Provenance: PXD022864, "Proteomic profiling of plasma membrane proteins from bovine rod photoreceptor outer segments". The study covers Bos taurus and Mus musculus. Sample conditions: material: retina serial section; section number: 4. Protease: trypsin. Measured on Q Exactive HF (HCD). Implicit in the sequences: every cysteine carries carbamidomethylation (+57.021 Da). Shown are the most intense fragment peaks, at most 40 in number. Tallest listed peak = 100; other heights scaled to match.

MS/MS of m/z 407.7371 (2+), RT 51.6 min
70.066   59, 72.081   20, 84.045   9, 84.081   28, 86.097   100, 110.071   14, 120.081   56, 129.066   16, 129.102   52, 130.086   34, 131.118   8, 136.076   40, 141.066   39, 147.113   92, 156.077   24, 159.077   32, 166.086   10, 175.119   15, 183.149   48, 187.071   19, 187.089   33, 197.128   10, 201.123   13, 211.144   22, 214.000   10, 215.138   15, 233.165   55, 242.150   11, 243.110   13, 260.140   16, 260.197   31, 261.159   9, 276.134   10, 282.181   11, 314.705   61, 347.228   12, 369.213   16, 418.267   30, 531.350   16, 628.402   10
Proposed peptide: ADPLASLK
Confidence: 0.99
Next best: -
Formula: C36H63N9O12
Monoisotopic mass: 813.4596 Da
Intensity explained: 61%
From protein: Oxygen-regulated protein 1 (Rp1, P56716)
Position in protein: 875-882
Taxon: Mus musculus
Precursor neutral mass: 813.460 Da
What each peak is:
m/z 70.066: imm P
m/z 84.081: imm K-NH3
m/z 86.097: imm L/I
m/z 129.102: y1-H2O
m/z 130.086: y1-NH3
m/z 147.113: y1
m/z 159.077: a2
m/z 183.149: internal PL-CO
m/z 187.071: b2
m/z 201.123: y4-NH3^2
m/z 211.144: internal PL
m/z 260.197: y2
m/z 282.181: internal PLA
m/z 314.705: y6^2
m/z 347.228: y3
m/z 369.213: internal PLAS
m/z 418.267: y4
m/z 531.350: y5
m/z 628.402: y6